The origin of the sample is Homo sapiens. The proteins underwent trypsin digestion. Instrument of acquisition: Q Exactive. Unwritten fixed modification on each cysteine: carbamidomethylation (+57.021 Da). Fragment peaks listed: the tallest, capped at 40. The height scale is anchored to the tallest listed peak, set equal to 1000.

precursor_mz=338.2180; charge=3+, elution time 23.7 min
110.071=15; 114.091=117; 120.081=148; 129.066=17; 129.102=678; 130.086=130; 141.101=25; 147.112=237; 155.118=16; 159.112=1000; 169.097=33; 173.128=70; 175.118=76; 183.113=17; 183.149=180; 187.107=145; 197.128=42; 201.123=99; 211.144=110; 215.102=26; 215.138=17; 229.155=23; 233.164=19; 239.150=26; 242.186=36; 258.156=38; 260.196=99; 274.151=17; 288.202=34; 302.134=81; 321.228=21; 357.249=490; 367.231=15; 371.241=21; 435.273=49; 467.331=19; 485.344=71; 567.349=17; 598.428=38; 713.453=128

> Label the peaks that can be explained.
y_1-H2O	129.102
y_1-NH3	130.086
y_1	147.112
a_2	173.128
b_2-H2O	183.113
b_2	201.123
y_2-H2O	242.186
y_2	260.196
SVD internal	302.134
y_3	357.249
y_4-H2O	467.331
y_4	485.344
y_5	598.428
y_6	713.453

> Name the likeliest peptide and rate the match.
{"LSVDLKPLK": 0.99}

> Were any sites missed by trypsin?
There are none.

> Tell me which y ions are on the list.
y1, y2, y3, y4, y5 and y6.